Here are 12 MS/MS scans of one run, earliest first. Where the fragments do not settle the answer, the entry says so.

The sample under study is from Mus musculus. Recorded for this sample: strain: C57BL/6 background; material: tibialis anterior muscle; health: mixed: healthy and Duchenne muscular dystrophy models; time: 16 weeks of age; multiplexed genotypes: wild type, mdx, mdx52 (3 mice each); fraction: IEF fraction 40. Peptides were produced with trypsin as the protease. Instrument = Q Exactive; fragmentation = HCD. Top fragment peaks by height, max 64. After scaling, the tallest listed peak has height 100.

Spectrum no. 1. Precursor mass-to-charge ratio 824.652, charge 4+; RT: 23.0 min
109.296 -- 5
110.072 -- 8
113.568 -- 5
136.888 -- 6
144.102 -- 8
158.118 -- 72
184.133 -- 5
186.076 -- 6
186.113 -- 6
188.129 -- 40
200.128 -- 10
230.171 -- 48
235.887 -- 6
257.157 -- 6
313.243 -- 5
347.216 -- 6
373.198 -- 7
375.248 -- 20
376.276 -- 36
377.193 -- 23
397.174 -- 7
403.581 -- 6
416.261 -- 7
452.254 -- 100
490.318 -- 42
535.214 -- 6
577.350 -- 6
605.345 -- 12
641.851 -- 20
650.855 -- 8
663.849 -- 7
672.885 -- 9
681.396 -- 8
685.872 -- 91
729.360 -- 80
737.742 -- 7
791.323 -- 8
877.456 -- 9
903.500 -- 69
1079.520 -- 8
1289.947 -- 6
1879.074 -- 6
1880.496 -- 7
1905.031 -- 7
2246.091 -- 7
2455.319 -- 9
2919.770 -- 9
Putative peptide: (+229.16)-HARPPDPPTTAPPDSSSSSTN(+0.98)SGSQDNK(+229.16) at M+1
Assignment confidence: strong
Neutral mass: 3294.579 Da (M+1 peak)
Explained peaks: 452.254 (b6++), 685.872 (b11++), 903.500 (b6+), 230.171 (whole tag), 490.318 (y2+), 376.276 (y1+), 605.345 (y3+), 877.456 (y6+), 1079.520 (y8+), 110.072 (Imm-H), 397.174 (internal PPDS)

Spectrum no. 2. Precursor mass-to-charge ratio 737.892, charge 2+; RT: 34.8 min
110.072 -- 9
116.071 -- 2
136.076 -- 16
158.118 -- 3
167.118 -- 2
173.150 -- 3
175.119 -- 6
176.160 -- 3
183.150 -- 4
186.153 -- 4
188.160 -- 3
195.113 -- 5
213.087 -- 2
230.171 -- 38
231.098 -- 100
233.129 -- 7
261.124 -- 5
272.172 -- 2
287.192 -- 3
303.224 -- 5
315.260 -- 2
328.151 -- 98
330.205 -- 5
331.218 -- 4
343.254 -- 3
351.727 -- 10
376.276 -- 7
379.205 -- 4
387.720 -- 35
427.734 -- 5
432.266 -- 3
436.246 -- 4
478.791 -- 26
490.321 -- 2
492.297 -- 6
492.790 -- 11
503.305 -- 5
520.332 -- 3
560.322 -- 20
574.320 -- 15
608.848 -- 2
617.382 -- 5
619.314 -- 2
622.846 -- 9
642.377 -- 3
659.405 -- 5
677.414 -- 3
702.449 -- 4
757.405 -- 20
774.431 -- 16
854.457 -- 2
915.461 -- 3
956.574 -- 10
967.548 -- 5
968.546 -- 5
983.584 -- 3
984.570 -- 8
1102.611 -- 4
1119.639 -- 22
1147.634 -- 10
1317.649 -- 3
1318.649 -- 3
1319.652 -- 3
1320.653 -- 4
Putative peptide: (+229.16)-TTARDPIYPPD
Assignment confidence: very strong
Neutral mass: 1473.769 Da
Explained peaks: 231.098 (y2+), 328.151 (y3+), 230.171 (whole tag), 387.720 (b5++), 1119.639 (a8+), 757.405 (b5-NH3+), 774.431 (b5+), 136.076 (Imm-Y), 574.320 (b8++), 492.790 (b7++), 1147.634 (b8+), 956.574 (a7+), 622.846 (b9++), 984.570 (b7+), 233.129 (internal YP-CO), 195.113 (internal PP), 427.734 (b6-NH3++), 968.546 (b7-NH3+ isotope), 659.405 (b4+), 303.224 (a1+), 261.124 (internal YP), 967.548 (b7-NH3+), 503.305 (b3+), 331.218 (b1+), 379.205 (b5-NH3++), 436.246 (b6++), 432.266 (b2+), 642.377 (b4-NH3+), 167.118 (internal PP-CO), 213.087 (y2-H2O+), 854.457 (b6-NH3+)

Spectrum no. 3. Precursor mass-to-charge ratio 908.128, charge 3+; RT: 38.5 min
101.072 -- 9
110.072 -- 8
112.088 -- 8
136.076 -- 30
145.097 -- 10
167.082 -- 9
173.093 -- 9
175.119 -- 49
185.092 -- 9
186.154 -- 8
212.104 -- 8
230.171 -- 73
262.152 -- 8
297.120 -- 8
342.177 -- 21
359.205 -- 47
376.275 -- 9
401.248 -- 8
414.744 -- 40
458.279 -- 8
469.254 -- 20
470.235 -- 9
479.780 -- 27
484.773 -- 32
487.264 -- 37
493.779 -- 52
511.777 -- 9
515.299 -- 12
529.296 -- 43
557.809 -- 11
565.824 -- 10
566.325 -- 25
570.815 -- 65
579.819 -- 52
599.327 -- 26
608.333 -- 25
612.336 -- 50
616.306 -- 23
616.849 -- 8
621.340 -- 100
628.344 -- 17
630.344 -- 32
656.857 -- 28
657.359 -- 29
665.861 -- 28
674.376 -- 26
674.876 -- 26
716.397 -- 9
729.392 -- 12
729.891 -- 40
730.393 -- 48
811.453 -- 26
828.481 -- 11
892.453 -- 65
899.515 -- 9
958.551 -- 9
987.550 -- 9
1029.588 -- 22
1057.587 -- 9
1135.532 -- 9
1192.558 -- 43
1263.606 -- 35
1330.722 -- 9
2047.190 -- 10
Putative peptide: (+229.16)-LREAEASATTAQAGGADYLEQPSR at M+1
Assignment confidence: very strong
Neutral mass: 2721.362 Da (M+1 peak)
Explained peaks: 621.340 (b10-H2O++), 230.171 (whole tag), 570.815 (b9-H2O++), 892.453 (y7+), 579.819 (b9++), 493.779 (b7++), 175.119 (y1+), 730.393 (b12++ isotope), 359.205 (y3+), 1192.558 (y11+), 529.296 (b8++), 729.891 (b12++), 414.744 (b5++), 487.264 (y4+), 1263.606 (y12+), 630.344 (b10++), 484.773 (b7-H2O++), 136.076 (Imm-Y), 657.359 (b11-H2O++ isotope), 656.857 (b11-H2O++), 665.861 (b11++), 811.453 (b5-NH3+), 616.306 (y5+), 1029.588 (a8+), 342.177 (y3-NH3+), 469.254 (y4-H2O+), 729.392 (y6+), 828.481 (b5+), 145.097 (internal AT-CO), 173.093 (internal AT), 101.072 (Imm-Q), 1330.722 (b11+), 167.082 (internal PS-H2O), 470.235 (y4-NH3+), 899.515 (b6+), 1135.532 (y10+), 1057.587 (b8+), 185.092 (internal PS), 262.152 (y2+), 112.088 (Imm-R-NH3)

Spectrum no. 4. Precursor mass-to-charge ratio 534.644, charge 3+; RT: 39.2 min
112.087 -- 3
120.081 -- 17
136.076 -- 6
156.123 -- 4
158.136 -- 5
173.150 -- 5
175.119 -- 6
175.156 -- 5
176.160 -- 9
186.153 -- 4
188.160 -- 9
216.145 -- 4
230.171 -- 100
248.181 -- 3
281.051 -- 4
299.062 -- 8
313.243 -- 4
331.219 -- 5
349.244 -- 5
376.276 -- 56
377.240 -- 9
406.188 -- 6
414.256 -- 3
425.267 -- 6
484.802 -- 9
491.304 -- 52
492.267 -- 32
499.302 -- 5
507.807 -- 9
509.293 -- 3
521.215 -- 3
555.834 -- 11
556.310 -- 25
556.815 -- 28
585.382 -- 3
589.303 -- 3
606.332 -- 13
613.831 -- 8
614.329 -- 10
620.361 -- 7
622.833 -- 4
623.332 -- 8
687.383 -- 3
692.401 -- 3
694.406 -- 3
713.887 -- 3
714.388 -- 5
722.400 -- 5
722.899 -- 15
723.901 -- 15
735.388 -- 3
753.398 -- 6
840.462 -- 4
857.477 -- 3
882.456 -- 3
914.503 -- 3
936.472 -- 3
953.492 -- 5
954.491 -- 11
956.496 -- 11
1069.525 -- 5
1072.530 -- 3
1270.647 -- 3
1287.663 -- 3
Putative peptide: (+229.16)-FDK(+229.16)FN(+0.98)DK(+229.16)
Assignment confidence: very strong
Neutral mass: 1600.910 Da
Explained peaks: 230.171 (whole tag), 376.276 (y1+), 491.304 (y2+), 492.267 (b2+), 556.815 (b5++ isotope), 556.310 (b5++), 120.081 (Imm-F), 606.332 (y3+), 555.834 (y5++), 614.329 (b6++ isotope), 377.240 (b1+), 613.831 (b6++), 620.361 (internal DK(+229.16)F), 425.267 (b3++), 753.398 (y4+), 349.244 (a1+), 735.388 (y4-H2O+), 589.303 (y3-NH3+)

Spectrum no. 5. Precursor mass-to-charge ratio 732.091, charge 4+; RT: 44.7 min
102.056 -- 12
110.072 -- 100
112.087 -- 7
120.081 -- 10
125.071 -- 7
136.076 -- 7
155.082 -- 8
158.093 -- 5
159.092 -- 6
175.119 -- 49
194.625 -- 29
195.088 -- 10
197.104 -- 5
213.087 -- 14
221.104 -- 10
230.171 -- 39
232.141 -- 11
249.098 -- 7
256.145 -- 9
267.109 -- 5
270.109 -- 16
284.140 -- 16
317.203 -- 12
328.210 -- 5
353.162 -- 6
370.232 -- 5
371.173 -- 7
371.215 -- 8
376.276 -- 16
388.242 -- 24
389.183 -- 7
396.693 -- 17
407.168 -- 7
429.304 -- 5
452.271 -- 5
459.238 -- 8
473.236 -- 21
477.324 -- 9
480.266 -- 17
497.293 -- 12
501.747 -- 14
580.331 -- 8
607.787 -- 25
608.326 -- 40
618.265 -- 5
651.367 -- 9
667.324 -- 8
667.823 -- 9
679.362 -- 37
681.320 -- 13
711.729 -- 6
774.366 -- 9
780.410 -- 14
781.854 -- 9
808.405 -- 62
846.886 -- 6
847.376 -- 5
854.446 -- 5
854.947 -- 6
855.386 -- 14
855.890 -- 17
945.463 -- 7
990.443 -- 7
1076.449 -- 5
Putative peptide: (+229.16)-SYQAEHGPDFPWSVGEDMSADGRR at M+2
Assignment confidence: very strong
Neutral mass: 2924.335 Da (M+2 peak)
Explained peaks: 110.072 (Imm-H), 808.405 (b5+), 175.119 (y1+), 608.326 (b3+), 230.171 (whole tag), 679.362 (b4+), 194.625 (y3++), 607.787 (b9++), 388.242 (y3+), 473.236 (b6++), 396.693 (y7++), 855.890 (y15++ isotope), 480.266 (b2+), 270.109 (internal GPD), 284.140 (internal PW), 855.386 (y15++), 501.747 (b7++), 213.087 (internal PD), 780.410 (a5+), 681.320 (b10++), 317.203 (b1+), 102.056 (Imm-E), 195.088 (internal HG), 120.081 (Imm-F), 781.854 (y14++), 256.145 (internal PW-CO), 774.366 (y7-H2O+), 651.367 (a4+), 155.082 (internal GP), 580.331 (a3+), 371.215 (y3-NH3+), 112.087 (Imm-R-NH3), 407.168 (internal HGPD), 249.098 (internal EH-H2O), 945.463 (b6+), 371.173 (internal PWS), 136.076 (Imm-Y), 159.092 (Imm-W), 353.162 (internal PWS-H2O), 452.271 (a2+), 267.109 (internal EH), 1076.449 (y10-NH3+), 158.093 (y1-NH3+), 370.232 (y3-H2O+)

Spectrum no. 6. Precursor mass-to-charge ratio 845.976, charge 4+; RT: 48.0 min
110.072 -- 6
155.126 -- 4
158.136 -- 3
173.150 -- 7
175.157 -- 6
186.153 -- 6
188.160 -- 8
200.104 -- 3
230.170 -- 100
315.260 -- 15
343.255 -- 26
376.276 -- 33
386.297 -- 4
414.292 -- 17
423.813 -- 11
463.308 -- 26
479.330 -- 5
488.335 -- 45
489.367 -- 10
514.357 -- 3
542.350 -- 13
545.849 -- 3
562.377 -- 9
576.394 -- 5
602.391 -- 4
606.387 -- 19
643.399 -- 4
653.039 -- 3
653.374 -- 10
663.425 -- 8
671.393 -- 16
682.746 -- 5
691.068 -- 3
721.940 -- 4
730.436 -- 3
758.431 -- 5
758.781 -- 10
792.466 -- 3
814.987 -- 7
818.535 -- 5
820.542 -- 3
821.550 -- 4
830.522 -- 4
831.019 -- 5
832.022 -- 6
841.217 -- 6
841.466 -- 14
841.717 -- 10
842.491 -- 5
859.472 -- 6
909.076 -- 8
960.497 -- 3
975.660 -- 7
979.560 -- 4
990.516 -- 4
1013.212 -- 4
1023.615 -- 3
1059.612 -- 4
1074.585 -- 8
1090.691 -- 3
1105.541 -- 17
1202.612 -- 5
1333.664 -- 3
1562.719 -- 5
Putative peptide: (+229.16)-LAQESTMDVENDK(+229.16)QQLDEK(+229.16)LK(+229.16) at M+2
Assignment confidence: very strong
Neutral mass: 3379.875 Da (M+2 peak)
Explained peaks: 230.170 (whole tag), 488.335 (y4++), 376.276 (y1+), 343.255 (b1+), 606.387 (y9+++), 414.292 (b2+), 1105.541 (b8+), 671.393 (b4+), 315.260 (a1+), 841.466 (b6-H2O+), 542.350 (b3+), 423.813 (y3++), 758.781 (y13+++), 909.076 (y9++), 975.660 (y4+), 841.217 (precursor-NH3++++), 859.472 (b6+), 758.431 (b5+), 1562.719 (b12+), 479.330 (y4-H2O++), 1202.612 (b17++), 682.746 (y11+++), 643.399 (a4+), 602.391 (y6++), 990.516 (b7+), 386.297 (a2+), 721.940 (y8-NH3++), 514.357 (a3+), 1023.615 (y11++), 1090.691 (y5+), 1333.664 (b10+), 545.849 (y5++), 960.497 (b13++), 200.104 (internal AQ)

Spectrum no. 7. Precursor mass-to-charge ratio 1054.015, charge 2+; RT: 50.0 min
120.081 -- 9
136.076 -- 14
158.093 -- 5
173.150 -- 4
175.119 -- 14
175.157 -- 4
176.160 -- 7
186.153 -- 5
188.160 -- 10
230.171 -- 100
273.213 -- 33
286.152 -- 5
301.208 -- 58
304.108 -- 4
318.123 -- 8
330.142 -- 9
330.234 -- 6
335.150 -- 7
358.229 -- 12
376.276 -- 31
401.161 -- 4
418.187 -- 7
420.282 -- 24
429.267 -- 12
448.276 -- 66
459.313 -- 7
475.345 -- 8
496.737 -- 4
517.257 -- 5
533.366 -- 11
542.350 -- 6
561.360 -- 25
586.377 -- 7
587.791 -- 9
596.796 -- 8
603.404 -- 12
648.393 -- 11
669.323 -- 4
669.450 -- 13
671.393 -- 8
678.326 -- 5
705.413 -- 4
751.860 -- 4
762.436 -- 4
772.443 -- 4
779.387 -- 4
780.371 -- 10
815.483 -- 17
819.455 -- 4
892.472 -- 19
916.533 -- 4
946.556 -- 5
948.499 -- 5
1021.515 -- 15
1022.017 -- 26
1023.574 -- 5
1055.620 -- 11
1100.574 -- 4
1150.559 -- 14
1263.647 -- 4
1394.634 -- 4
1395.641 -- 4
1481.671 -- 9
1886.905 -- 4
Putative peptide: (+229.16)-AFISGGGESDIYVVM(+15.99)C(+57.02)R at M+1
Assignment confidence: very strong
Neutral mass: 2106.015 Da (M+1 peak)
Explained peaks: 230.171 (whole tag), 448.276 (b2+), 301.208 (b1+), 273.213 (a1+), 1022.017 (precursor-CH4SO++ isotope), 561.360 (b3+), 420.282 (a2+), 892.472 (y7-CH4SO+), 1021.515 (precursor-CH4SO++), 175.119 (y1+), 1150.559 (b10+), 136.076 (Imm-Y), 648.393 (b4+), 533.366 (a3+), 120.081 (Imm-F), 1481.671 (y14-CH4SO+), 318.123 (y2-NH3+), 335.150 (y2+), 418.187 (y3-CH4SO+), 948.499 (b8+), 517.257 (y4-CH4SO+), 158.093 (y1-NH3+), 762.436 (b6+), 779.387 (y6-CH4SO+), 1263.647 (b11+), 705.413 (b5+), 819.455 (b7+), 1395.641 (y13-CH4SO+ isotope), 1394.634 (y13-CH4SO+)

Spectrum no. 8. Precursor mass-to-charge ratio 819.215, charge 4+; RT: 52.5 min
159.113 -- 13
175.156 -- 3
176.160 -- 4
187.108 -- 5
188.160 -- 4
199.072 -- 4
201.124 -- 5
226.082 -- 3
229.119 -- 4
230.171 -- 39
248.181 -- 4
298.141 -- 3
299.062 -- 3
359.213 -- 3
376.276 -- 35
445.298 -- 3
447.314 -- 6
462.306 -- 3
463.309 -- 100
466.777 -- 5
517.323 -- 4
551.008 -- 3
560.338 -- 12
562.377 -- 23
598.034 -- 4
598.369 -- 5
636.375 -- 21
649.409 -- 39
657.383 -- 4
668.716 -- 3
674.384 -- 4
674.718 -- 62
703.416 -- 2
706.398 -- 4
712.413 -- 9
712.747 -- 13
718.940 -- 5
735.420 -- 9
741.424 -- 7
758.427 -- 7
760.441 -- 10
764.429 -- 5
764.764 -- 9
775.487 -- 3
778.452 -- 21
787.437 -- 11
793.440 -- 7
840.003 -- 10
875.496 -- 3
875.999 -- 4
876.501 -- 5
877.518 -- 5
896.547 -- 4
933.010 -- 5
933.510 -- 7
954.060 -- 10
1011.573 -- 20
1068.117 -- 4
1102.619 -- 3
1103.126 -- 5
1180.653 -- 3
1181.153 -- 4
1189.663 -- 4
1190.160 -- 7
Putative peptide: (+229.16)-EK(+229.16)SEFK(+229.16)LEIDDLSSSVESVSK(+229.16) at M+1
Assignment confidence: very strong
Neutral mass: 3272.831 Da (M+1 peak)
Explained peaks: 463.309 (y2+), 674.718 (b11+++), 649.409 (y4+), 230.171 (whole tag), 376.276 (y1+), 562.377 (y3+), 636.375 (b10+++), 778.452 (y5+), 1011.573 (b11++), 712.747 (b12+++ isotope), 159.113 (internal SV-CO), 560.338 (b8+++), 760.441 (y5-H2O+), 954.060 (b10++), 840.003 (b8++), 712.413 (b12+++), 741.424 (b13+++), 1190.160 (b15-NH3++), 187.108 (internal SV), 201.124 (internal LS), 718.940 (b6++), 466.777 (b4++), 1103.126 (b13-NH3++), 598.369 (b9+++ isotope), 877.518 (y6+), 517.323 (b7+++), 1068.117 (b12++), 896.547 (b9++), 598.034 (b9+++), 229.119 (internal ID), 1189.663 (b15-H2O++), 359.213 (b1+), 445.298 (y2-H2O+), 1102.619 (b13-H2O++), 775.487 (b7++)

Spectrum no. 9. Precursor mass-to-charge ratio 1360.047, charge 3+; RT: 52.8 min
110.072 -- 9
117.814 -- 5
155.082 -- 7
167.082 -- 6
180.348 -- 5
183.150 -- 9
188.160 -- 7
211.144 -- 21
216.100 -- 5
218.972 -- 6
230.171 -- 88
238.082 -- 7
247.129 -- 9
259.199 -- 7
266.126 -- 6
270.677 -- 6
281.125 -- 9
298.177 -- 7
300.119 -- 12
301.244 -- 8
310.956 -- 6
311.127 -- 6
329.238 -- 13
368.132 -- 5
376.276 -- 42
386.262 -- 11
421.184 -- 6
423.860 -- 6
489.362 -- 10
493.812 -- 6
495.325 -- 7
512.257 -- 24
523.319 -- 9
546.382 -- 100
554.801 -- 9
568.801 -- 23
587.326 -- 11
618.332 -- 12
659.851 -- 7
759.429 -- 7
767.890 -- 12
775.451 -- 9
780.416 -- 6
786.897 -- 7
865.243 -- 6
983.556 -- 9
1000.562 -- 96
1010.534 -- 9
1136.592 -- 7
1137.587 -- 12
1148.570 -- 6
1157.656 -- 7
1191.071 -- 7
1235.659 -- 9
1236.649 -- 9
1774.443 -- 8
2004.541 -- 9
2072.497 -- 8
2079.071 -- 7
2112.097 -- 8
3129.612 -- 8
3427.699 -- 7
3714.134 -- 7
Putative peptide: (+229.16)-VGHQEGEGLVTEC(+57.02)LPSNGTSVLPLSQGVPQNDGLK(+229.16) at M+3
Assignment confidence: moderate
Also possible: (+229.16)-VGHQEGEGLVTEC(+57.02)LPSN(+0.98)GTSVLPLSQGVPQNDGLK(+229.16) at M+2, very weak
Neutral mass: 4077.119 Da (M+3 peak)
Explained peaks for the first candidate: 546.382 (y3+), 1000.562 (y7+), 230.171 (whole tag), 376.276 (y1+), 512.257 (b8++), 568.801 (b9++), 211.144 (internal LP), 329.238 (b1+), 1137.587 (b9+ isotope), 618.332 (b10++), 386.262 (b2+), 489.362 (y2+), 523.319 (b3+), 183.150 (internal LP-CO), 775.451 (y5+), 110.072 (Imm-H), 1235.659 (b10+), 301.244 (a1+), 659.851 (b11-H2O++), 1136.592 (b9+), 495.325 (a3+), 298.177 (internal LPS), 780.416 (b5+), 266.126 (internal HQ), 216.100 (internal SQ)

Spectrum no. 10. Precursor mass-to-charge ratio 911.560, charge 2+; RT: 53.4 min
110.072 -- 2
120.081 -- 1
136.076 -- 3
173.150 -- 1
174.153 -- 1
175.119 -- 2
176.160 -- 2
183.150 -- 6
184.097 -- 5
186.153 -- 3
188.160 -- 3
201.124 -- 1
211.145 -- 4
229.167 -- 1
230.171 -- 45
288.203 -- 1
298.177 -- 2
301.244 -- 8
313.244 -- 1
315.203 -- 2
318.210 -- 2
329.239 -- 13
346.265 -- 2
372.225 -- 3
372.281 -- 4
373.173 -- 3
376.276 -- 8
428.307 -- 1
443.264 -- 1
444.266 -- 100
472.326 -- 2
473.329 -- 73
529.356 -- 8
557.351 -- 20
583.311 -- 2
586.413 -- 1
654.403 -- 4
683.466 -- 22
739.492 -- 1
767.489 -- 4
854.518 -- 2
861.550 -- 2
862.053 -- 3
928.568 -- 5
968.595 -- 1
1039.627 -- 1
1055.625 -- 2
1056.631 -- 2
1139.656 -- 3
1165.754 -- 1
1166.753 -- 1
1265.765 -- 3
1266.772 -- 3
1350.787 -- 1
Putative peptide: (+229.16)-VDIPISGK(+100.02)PLPK(+229.16)
Assignment confidence: strong
Neutral mass: 1821.105 Da
Explained peaks: 444.266 (b2+), 473.329 (y2+), 230.171 (whole tag), 683.466 (y4+), 557.351 (b3+), 329.239 (b1+), 376.276 (y1+), 301.244 (a1+), 529.356 (a3+), 183.150 (internal IP-CO), 654.403 (b4+), 767.489 (b5+), 211.145 (internal IP), 1266.772 (y9+ isotope), 1265.765 (y9+), 373.173 (internal SGK(+100.02)), 1139.656 (b8+), 583.311 (internal PISGK(+100.02)), 298.177 (internal PIS), 1056.631 (y7+ isotope), 854.518 (b6+), 1055.625 (y7+), 201.124 (internal IS), 586.413 (y3+), 968.595 (y6+), 739.492 (a5+)

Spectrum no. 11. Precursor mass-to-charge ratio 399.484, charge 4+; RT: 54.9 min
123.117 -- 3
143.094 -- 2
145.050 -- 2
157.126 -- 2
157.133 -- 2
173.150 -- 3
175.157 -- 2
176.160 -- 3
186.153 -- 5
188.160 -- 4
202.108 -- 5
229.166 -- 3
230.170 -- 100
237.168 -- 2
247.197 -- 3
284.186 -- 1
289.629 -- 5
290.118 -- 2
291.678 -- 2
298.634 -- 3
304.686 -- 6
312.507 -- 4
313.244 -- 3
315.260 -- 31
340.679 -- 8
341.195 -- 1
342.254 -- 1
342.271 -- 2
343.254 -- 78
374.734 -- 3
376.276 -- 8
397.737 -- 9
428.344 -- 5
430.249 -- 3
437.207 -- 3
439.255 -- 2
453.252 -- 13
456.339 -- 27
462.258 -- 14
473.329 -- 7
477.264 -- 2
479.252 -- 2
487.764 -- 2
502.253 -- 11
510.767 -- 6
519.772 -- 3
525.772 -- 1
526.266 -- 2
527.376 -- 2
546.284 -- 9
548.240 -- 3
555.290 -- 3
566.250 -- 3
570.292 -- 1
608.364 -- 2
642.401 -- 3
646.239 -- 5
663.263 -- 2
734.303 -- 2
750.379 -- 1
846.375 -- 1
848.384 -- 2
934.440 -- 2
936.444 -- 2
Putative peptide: (+229.16)-LLADELISPK(+229.16), carrying a calcium ion in place of two protons (+37.947 Da) at an undetermined site
Assignment confidence: strong
Neutral mass: 1593.907 Da
Explained peaks: 230.170 (whole tag), 343.254 (b1+), 315.260 (a1+), 456.339 (b2+), 376.276 (y1+), 473.329 (y2+), 428.344 (a2+), 642.401 (b4+), 526.266 (y7-NH3++), 477.264 (y6++), 237.168 (y2++), 527.376 (b3+), 525.772 (y7-H2O++), 570.292 (y8++)

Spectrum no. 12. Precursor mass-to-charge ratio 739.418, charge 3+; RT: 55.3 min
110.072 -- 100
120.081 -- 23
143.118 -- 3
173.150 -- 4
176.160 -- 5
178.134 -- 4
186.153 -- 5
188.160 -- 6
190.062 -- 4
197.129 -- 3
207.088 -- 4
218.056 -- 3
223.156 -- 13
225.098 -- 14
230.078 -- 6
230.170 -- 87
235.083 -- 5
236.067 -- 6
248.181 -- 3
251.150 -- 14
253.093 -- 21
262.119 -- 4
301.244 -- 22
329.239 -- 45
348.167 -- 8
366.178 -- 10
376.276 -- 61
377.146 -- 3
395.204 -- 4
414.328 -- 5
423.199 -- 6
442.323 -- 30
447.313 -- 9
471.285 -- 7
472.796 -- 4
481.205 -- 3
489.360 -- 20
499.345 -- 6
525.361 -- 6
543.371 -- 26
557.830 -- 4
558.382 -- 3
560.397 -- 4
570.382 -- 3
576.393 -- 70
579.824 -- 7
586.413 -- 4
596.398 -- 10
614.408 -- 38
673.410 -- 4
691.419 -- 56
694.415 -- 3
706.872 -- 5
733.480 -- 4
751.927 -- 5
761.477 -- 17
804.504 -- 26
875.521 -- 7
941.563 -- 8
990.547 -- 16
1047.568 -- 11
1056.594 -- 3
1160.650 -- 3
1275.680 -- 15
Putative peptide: (+229.16)-VITAFNDGLN(+0.98)HLDSLK(+229.16)
Assignment confidence: very strong
Neutral mass: 2215.232 Da
Explained peaks: 110.072 (Imm-H), 230.170 (whole tag), 576.393 (y3+), 376.276 (y1+), 691.419 (y4+), 329.239 (b1+), 614.408 (b4+), 442.323 (b2+), 804.504 (y5+), 543.371 (b3+), 120.081 (Imm-F), 301.244 (a1+), 253.093 (internal N(+0.98)H), 489.360 (y2+), 761.477 (b5+), 990.547 (b7+), 1275.680 (b10+), 251.150 (internal HL), 225.098 (internal N(+0.98)H-CO), 223.156 (internal HL-CO), 1047.568 (b8+), 596.398 (b4-H2O+), 366.178 (internal LN(+0.98)H), 941.563 (y6+), 471.285 (y6++), 875.521 (b6+), 423.199 (internal GLN(+0.98)H), 230.078 (internal ND), 525.361 (b3-H2O+), 706.872 (b11++), 414.328 (a2+), 673.410 (y4-H2O+), 586.413 (a4+), 262.119 (internal FN), 733.480 (a5+), 1160.650 (b9+), 481.205 (internal N(+0.98)HLD), 1056.594 (y7+), 558.382 (y3-H2O+), 377.146 (internal FND)